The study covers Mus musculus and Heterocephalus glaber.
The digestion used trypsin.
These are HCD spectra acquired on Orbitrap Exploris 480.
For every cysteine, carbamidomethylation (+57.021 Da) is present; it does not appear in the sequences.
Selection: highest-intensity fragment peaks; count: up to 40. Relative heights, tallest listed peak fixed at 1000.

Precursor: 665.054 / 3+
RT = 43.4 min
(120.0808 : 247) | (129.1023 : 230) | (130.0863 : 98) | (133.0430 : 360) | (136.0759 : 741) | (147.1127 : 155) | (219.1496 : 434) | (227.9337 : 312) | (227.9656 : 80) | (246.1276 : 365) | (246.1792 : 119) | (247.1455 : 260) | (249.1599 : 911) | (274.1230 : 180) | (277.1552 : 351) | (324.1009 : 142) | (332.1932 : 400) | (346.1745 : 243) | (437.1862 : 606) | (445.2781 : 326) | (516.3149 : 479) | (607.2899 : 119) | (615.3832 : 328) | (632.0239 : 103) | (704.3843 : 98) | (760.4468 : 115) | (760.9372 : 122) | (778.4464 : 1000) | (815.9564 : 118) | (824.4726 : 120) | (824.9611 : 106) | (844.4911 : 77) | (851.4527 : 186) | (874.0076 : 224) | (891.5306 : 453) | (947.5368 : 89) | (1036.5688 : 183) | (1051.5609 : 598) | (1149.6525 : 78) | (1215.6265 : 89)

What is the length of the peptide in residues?
17 amino acid residues.

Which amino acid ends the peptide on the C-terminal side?
K, lysine.

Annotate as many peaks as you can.
120.0808	Imm-F
129.1023	y(1)-18
130.0863	y(1)-17
147.1127	y(1)
219.1496	a(2)
246.1792	y(2)
247.1455	b(2)
704.3843	y(6)
760.4468	y(13)^2
815.9564	b(14)-18^2
824.4726	y(14)^2
824.9611	b(14)^2
844.4911	b(7)
851.4527	y(7)
874.0076	y(15)^2
947.5368	y(16)^2
1036.5688	y(9)
1149.6525	y(10)

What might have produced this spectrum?
VFVQKEILGKFTEEVVK
Posterior probability: 0.99
Probable co-eluting peptide: LYCIYVAIGQK, 2+, precursor 664.36. Ions: b(2) 277.1552, y(3) 332.1932, b(3) 437.1862, y(4) 445.2781, y(5) 516.3149, y(6) 615.3832, y(7) 778.4464, y(8) 891.5306, y(9) 1051.5609